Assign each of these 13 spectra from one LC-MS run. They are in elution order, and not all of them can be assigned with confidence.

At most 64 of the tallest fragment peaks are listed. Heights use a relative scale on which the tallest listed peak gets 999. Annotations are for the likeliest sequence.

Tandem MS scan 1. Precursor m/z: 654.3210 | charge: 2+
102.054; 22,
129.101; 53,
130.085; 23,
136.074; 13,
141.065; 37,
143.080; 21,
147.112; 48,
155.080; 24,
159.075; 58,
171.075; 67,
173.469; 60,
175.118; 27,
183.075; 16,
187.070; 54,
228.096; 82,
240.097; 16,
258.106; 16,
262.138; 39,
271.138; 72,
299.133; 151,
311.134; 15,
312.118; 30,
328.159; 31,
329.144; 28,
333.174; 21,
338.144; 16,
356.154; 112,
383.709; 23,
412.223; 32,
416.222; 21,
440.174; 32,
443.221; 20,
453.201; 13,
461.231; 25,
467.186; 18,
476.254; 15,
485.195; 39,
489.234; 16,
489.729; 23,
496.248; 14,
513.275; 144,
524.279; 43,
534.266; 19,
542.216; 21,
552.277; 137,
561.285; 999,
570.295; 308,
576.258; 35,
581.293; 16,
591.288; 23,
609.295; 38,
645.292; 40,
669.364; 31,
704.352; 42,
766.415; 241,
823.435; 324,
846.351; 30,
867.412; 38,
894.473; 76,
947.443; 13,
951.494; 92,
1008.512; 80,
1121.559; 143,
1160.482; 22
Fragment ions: [(102.054, "imm. E"), (143.080, "internal P[Oxidation]G-CO"), (155.080, "internal GP"), (159.075, "a2"), (171.075, "internal P[Oxidation]G"), (175.118, "y1"), (187.070, "b2"), (228.096, "internal P[Oxidation]GG"), (299.133, "internal P[Oxidation]GGA"), (356.154, "internal P[Oxidation]GGAG"), (383.709, "y8^2"), (412.223, "y9^2"), (416.222, "y4"), (467.186, "b6-H2O"), (476.254, "y11^2"), (485.195, "b6"), (496.248, "y5-NH3"), (513.275, "y5"), (542.216, "b7"), (561.285, "y13^2"), (570.295, "y6"), (669.364, "y7"), (766.415, "y8"), (823.435, "y9"), (894.473, "y10"), (951.494, "y11"), (1008.512, "y12"), (1121.559, "y13")]
Candidate: GEP[Oxidation]GGAGPVGPP[Oxidation]GAR [75%]

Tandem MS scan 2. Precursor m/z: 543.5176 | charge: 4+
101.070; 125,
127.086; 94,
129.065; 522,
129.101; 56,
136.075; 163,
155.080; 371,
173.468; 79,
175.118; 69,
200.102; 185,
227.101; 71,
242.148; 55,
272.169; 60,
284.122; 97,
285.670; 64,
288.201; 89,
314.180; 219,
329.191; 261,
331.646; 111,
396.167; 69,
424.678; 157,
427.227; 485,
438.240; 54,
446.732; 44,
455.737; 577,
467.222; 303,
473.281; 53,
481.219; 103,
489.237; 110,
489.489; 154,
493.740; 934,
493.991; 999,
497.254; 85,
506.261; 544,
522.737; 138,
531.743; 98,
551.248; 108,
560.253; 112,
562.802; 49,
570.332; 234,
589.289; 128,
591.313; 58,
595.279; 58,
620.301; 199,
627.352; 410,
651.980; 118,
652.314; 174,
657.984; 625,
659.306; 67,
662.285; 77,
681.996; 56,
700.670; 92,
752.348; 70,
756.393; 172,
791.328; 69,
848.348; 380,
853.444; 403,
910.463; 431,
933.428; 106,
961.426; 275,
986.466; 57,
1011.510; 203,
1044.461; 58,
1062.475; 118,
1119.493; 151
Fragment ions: [(101.070, "a2"), (127.086, "internal GP-CO"), (129.065, "b2"), (136.075, "imm. Y"), (155.080, "internal GP"), (175.118, "y1"), (200.102, "b3"), (227.101, "internal PE"), (242.148, "internal P[Oxidation]K"), (272.169, "y2"), (284.122, "internal GPE"), (285.670, "y5^2"), (314.180, "y6^2"), (329.191, "y3"), (427.227, "y8^2"), (446.732, "y9-H2O^2"), (455.737, "y9^2"), (493.740, "y19^4"), (493.991, "y19^4 M+1"), (497.254, "y10-H2O^2"), (506.261, "y10^2"), (562.802, "y11^2"), (570.332, "y5"), (591.313, "y12^2"), (620.301, "y18^3"), (627.352, "y6"), (657.984, "y19^3"), (662.285, "internal P[Oxidation]GYRGD"), (700.670, "y21^3"), (756.393, "y7"), (853.444, "y8"), (910.463, "y9"), (986.466, "y19^2"), (1011.510, "y10")]
Candidate: AGAP[Oxidation]GYRGDEGLTGPEGP[Oxidation]KGPR [65%]

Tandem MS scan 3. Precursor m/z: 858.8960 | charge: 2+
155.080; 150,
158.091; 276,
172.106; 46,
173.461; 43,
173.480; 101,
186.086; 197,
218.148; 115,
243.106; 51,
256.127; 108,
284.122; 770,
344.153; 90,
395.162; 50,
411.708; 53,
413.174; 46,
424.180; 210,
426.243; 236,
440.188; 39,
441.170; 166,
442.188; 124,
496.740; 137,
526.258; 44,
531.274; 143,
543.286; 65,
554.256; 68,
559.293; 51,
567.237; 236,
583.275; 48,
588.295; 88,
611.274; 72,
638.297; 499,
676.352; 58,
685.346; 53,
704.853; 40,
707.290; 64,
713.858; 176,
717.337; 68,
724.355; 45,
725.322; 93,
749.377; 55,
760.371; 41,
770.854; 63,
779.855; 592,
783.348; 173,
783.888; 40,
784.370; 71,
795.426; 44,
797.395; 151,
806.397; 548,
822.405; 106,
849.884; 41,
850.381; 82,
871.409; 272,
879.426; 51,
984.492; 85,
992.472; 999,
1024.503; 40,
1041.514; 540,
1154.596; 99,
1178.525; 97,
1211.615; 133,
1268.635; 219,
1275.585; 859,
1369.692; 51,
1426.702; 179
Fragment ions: [(155.080, "internal PG"), (158.091, "y1-NH3"), (256.127, "b3"), (284.122, "internal PGE"), (424.180, "b5-H2O"), (426.243, "y4"), (442.188, "b5"), (496.740, "y10^2"), (567.237, "internal PGEPGE"), (638.297, "y13^2"), (707.290, "b8-H2O"), (770.854, "y16-H2O^2"), (779.855, "y16^2"), (822.405, "y8"), (849.884, "prec-H2O^2"), (850.381, "prec-NH3^2"), (879.426, "y9"), (992.472, "y10"), (1275.585, "y13")]
Candidate: GTPGEPGEP[Oxidation]GPP[Oxidation]GEPGPR [35%]

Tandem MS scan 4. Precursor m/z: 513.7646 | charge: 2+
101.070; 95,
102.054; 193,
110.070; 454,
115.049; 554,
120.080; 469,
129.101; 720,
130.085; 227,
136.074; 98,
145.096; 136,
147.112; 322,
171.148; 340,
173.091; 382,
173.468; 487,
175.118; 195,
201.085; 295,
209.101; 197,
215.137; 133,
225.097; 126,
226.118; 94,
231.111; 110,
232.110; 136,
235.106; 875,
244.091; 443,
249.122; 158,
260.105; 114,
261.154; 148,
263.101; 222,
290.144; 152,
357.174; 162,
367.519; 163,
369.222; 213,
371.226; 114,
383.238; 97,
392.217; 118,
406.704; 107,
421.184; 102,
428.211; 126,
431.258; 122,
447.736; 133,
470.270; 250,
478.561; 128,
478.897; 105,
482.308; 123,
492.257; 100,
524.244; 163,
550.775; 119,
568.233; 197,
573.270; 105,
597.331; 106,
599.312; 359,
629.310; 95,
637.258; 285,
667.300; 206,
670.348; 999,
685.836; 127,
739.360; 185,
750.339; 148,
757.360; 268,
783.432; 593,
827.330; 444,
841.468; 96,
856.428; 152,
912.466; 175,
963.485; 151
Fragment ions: [(102.054, "imm. E"), (110.070, "imm. H"), (115.049, "b1"), (129.101, "y1-H2O"), (130.085, "y1-NH3"), (147.112, "y1"), (244.091, "b2"), (357.174, "b3"), (383.238, "y3"), (392.217, "y7^2"), (428.211, "b4"), (447.736, "y8-H2O^2"), (470.270, "y4"), (599.312, "y5"), (670.348, "y6"), (783.432, "y7"), (912.466, "y8")]
Candidate: [Carbamyl]-AELAESHVK [85%]
PTMs: carbamylation on the N-terminus
Theoretical neutral mass: 1025.5142 Da
Error: +0.5 ppm
Protein match: Tropomyosin alpha-1 chain (ROHU_019143, A0A498LB17)
Location: 147-155
Order taken from the database: H7-V8

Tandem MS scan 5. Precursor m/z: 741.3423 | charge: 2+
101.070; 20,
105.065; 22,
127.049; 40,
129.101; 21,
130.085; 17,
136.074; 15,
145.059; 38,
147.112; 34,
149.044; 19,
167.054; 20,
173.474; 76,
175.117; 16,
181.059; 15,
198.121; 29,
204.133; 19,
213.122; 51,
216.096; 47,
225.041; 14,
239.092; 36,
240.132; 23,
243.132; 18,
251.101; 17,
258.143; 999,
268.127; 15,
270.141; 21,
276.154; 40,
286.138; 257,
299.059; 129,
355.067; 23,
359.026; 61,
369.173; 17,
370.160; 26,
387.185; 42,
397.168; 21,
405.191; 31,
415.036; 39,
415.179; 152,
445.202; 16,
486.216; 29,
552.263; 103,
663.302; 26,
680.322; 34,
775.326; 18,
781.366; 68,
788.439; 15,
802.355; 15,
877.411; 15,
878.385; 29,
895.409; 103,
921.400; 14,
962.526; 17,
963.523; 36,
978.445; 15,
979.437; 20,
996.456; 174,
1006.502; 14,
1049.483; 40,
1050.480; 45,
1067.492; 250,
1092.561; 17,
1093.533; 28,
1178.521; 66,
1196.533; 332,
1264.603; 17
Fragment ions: [(101.070, "imm. Q"), (129.101, "y1-H2O"), (130.085, "y1-NH3"), (145.059, "a1"), (147.112, "y1"), (216.096, "internal TN"), (243.132, "internal LE"), (258.143, "a2"), (268.127, "b2-H2O"), (276.154, "y2"), (286.138, "b2"), (387.185, "a3"), (397.168, "b3-H2O"), (405.191, "y3"), (415.179, "b3"), (445.202, "internal TNTQ"), (486.216, "b4"), (552.263, "y4"), (680.322, "y5"), (781.366, "y6"), (802.355, "b7"), (878.385, "y7-NH3"), (895.409, "y7"), (978.445, "y8-H2O"), (979.437, "y8-NH3"), (996.456, "y8"), (1049.483, "y9-H2O"), (1050.480, "y9-H2O M+1"), (1067.492, "y9"), (1178.521, "y10-H2O"), (1196.533, "y10")]
Candidate: [Carbamidomethyl]-DLEATNTQFEEK [65%]; or D[Carbamidomethyl]LEATNTQFEEK [5%]

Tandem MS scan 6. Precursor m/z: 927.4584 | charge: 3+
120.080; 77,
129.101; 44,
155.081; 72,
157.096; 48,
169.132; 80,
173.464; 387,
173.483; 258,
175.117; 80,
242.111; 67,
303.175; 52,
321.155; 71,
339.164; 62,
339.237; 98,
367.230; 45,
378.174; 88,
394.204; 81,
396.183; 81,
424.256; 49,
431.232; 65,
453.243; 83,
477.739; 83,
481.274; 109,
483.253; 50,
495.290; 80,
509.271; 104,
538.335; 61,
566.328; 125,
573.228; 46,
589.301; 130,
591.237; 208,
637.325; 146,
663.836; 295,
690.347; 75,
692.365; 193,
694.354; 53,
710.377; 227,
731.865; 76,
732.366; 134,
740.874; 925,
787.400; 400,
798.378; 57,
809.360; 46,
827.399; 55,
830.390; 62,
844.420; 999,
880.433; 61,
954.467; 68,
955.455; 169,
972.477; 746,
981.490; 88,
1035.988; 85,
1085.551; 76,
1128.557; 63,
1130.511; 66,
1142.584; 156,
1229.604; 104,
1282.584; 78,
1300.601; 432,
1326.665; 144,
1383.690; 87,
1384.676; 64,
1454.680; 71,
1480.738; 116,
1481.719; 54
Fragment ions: [(120.080, "imm. F"), (129.101, "internal VG-CO"), (155.081, "internal GP"), (157.096, "internal VG"), (175.117, "y1"), (242.111, "internal GPS"), (303.175, "y3"), (339.164, "internal PGPS"), (339.237, "a4"), (367.230, "b4"), (394.204, "y8^2"), (396.183, "internal PGPSG"), (424.256, "b5"), (431.232, "y4"), (453.243, "internal PVGAAG"), (477.739, "y10-H2O^2"), (483.253, "internal PSGIQ"), (495.290, "b6"), (509.271, "internal PGPSGI"), (566.328, "b7"), (589.301, "y6"), (591.237, "internal P[Oxidation]GTFGD"), (663.836, "y14^2"), (690.347, "y7"), (692.365, "b9-H2O"), (710.377, "b9"), (731.865, "y16-H2O^2"), (732.366, "y16-NH3^2"), (740.874, "y16^2"), (787.400, "y8"), (798.378, "y17^2"), (827.399, "y9-NH3"), (844.420, "y9"), (954.467, "y10-H2O"), (955.455, "y10-NH3"), (972.477, "y10"), (981.490, "b12"), (1035.988, "y22^2"), (1085.551, "y11"), (1128.557, "b13"), (1142.584, "y12"), (1229.604, "y13"), (1282.584, "b15-H2O"), (1300.601, "b15"), (1326.665, "y14"), (1383.690, "y15"), (1454.680, "b17"), (1480.738, "y16")]
Candidate: LGPVGAAGSP[Oxidation]GTFGDPGPSGIQGPTGTQGAR [70%]

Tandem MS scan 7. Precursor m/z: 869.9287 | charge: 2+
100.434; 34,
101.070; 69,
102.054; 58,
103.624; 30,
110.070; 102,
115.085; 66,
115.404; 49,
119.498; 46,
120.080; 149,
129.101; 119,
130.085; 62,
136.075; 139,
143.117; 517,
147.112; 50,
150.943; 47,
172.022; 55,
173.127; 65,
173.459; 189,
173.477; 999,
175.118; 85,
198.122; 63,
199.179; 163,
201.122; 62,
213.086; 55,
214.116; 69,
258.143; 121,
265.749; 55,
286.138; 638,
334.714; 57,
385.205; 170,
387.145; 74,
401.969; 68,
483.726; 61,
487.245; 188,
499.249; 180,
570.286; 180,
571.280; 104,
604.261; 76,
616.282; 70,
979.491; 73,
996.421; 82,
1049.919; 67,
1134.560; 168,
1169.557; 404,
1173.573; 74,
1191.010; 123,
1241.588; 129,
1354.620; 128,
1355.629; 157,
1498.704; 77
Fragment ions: [(102.054, "imm. E"), (129.101, "y1-H2O"), (130.085, "y1-NH3"), (143.117, "a1"), (147.112, "y1"), (258.143, "a2"), (286.138, "b2"), (385.205, "b3"), (487.245, "y5"), (499.249, "b4"), (570.286, "b5"), (616.282, "y6"), (1169.557, "y11"), (1354.620, "y13"), (1355.629, "y13 M+1")]
Candidate: [Carbamidomethyl]-IDVNAPDLDIEGPEGK [20%]; or [Carbamidomethyl]-IDVNAPDLDLEGPEGK [20%]

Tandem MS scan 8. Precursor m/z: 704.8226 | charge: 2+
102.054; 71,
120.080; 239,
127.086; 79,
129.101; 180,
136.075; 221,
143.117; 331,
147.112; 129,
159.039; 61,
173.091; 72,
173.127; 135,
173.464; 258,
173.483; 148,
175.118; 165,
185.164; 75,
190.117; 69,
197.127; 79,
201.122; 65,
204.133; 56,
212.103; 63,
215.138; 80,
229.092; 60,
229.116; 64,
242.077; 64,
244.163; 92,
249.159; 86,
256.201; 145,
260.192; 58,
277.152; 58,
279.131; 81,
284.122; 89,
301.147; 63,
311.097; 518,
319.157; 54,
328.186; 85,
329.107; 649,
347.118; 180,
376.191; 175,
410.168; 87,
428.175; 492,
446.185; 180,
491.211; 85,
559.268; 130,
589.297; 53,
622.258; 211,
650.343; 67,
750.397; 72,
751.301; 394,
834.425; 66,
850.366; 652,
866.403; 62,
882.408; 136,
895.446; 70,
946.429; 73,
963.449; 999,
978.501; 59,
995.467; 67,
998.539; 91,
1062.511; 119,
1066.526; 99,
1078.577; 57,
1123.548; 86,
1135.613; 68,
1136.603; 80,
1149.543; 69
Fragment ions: [(102.054, "imm. E"), (159.039, "b1"), (175.118, "y1"), (201.122, "internal VE-CO"), (229.116, "internal VE"), (242.077, "b2-H2O"), (329.107, "b3-H2O"), (347.118, "b3"), (376.191, "y3"), (428.175, "b4-H2O"), (446.185, "b4"), (491.211, "y4"), (559.268, "b5"), (622.258, "y5"), (751.301, "y6"), (850.366, "y7"), (946.429, "y8-NH3"), (963.449, "y8"), (1062.511, "y9"), (1149.543, "y10")]
Candidate: [Carbamyl]-DTSVIVEMDNSR [90%]
PTMs: carbamylation on the N-terminus
Theoretical neutral mass: 1407.6300 Da
Error: +0.5 ppm
Order taken from the database: N10-S11

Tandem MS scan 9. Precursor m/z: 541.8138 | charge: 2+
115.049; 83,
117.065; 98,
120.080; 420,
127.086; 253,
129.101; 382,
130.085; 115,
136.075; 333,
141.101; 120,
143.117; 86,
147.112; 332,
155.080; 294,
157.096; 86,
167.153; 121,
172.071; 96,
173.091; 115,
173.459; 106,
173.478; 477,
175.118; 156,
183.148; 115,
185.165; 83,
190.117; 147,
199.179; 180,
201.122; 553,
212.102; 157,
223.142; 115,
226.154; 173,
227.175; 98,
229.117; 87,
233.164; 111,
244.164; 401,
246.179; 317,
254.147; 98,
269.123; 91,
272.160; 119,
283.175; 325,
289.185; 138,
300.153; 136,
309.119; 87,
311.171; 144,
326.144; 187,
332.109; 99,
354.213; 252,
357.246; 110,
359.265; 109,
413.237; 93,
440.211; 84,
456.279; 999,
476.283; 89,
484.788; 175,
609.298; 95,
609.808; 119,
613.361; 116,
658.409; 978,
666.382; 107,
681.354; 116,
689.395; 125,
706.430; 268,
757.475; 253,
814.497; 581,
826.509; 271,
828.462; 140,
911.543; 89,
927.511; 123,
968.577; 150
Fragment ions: [(115.049, "b1"), (129.101, "y1-H2O"), (130.085, "y1-NH3"), (147.112, "y1"), (172.071, "b2"), (212.102, "internal GPG"), (246.179, "y2"), (254.147, "internal PGV"), (269.123, "b3"), (300.153, "internal GEL"), (311.171, "internal GPGV"), (326.144, "b4"), (359.265, "y3"), (413.237, "internal GELI"), (440.211, "internal PGVGE"), (456.279, "y9^2"), (484.788, "y10^2"), (658.409, "y6"), (757.475, "y7"), (814.497, "y8"), (911.543, "y9"), (968.577, "y10")]
Candidate: [Carbamyl]-AGPGVGELIVK [90%]
PTMs: carbamylation on the N-terminus
Theoretical neutral mass: 1081.6132 Da
Error: -0.1 ppm
Order taken from the database: G6-L8

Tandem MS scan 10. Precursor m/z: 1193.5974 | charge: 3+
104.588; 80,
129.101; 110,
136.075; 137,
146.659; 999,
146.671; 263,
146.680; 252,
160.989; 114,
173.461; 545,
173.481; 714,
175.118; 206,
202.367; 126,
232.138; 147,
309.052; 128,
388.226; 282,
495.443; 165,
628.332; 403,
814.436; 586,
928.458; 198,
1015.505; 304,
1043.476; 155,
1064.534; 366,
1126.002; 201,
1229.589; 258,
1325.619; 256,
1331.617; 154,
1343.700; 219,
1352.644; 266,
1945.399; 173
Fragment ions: [(136.075, "imm. Y"), (175.118, "y1"), (232.138, "y2"), (388.226, "y4"), (814.436, "y8"), (1015.505, "y10"), (1064.534, "y20^2"), (1229.589, "y12")]
Candidate: LYTKPQNLSDAYGPPSN[Deamidated]FLEIDVSNPETVGVGR [40%]; or LYTKPQNLSDAYGPPSNFLEIDVSNPETVGVGR as its M+1 isotope [15%]

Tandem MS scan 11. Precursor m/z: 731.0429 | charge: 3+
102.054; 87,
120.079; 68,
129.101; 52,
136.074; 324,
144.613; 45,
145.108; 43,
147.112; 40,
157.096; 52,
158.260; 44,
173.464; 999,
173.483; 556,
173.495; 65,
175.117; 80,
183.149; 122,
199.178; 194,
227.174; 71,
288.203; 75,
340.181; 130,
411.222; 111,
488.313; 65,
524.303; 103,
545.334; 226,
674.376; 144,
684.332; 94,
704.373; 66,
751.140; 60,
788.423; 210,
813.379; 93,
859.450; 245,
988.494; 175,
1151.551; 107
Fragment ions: [(102.054, "imm. E"), (136.074, "imm. Y"), (175.117, "y1"), (199.178, "a2"), (227.174, "b2"), (288.203, "y2"), (340.181, "internal PIE"), (411.222, "internal PIEA"), (488.313, "y4"), (524.303, "internal PIEAL"), (545.334, "y5"), (674.376, "y6"), (684.332, "internal PIEALC[Carbamidomethyl]"), (788.423, "y7"), (859.450, "y8"), (988.494, "y9"), (1151.551, "y10")]
Candidate: LLPIEALC[Carbamidomethyl]EYEANEGSILR as its M+1 isotope [99%]
PTMs: carbamidomethylation on C8
Theoretical neutral mass: 2189.1038 Da
Protein match: Periplakin isoform X1 (ROHU_015831, A0A498NI43)
Location: 293-311
Order taken from the database: P3-E9, S16-I17

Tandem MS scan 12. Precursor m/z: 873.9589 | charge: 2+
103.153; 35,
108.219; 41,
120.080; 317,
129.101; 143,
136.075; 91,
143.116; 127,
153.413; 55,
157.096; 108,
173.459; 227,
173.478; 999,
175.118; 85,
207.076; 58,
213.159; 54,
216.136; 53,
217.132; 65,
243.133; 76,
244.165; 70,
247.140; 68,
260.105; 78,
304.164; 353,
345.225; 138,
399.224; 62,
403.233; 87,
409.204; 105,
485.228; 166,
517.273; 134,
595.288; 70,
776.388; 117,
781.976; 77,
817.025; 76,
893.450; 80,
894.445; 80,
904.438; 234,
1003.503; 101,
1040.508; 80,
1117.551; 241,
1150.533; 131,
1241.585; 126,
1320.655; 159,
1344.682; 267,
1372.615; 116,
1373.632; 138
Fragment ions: [(120.080, "imm. F"), (129.101, "a1"), (157.096, "b1"), (175.118, "y1"), (304.164, "b2"), (345.225, "y3"), (403.233, "b3"), (517.273, "b5"), (776.388, "y7"), (904.438, "y8"), (1003.503, "y9"), (1117.551, "y10"), (1344.682, "y13")]
Candidate: [Carbamyl]-LFVGGLNVQTTNDGLR [90%]
PTMs: carbamylation on the N-terminus
Theoretical neutral mass: 1745.9060 Da
Error: -1.6 ppm
Protein match: Heterogeneous nuclear ribonucleo A0-like protein (ROHU_005512, A0A498N148)
Location: 7-22
Order taken from the database: T10-D13, G14-L15

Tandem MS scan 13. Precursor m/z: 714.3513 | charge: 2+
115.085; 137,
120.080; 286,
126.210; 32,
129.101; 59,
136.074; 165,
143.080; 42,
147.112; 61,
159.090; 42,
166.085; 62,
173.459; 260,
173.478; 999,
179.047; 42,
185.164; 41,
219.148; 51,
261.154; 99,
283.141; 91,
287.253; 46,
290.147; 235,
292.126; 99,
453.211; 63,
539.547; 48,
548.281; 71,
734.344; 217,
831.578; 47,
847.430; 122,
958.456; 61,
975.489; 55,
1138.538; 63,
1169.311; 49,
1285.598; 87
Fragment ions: [(115.085, "a1"), (120.080, "imm. F"), (129.101, "y1-H2O"), (136.074, "imm. Y"), (143.080, "b1"), (147.112, "y1"), (159.090, "imm. W"), (261.154, "y2"), (290.147, "b2"), (292.126, "internal YQ"), (453.211, "b3"), (548.281, "y4"), (734.344, "y6"), (847.430, "y7"), (958.456, "y8-NH3"), (975.489, "y8"), (1138.538, "y9"), (1285.598, "y10")]
Candidate: [Carbamyl]-VFYQIGETWNK [85%]
PTMs: carbamylation on the N-terminus
Theoretical neutral mass: 1426.6881 Da
Error: -0.0 ppm
Order taken from the database: G6-E7, T8-W9

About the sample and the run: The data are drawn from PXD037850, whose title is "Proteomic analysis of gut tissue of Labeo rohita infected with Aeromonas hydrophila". The sample derives from Labeo rohita. The sample: material: intestine tissue; treatment: vehicle (PBS injection); time: 48 hours post infection. The enzyme used for digestion was trypsin. Peptides were fragmented with HCD and the spectra were recorded on Orbitrap Fusion.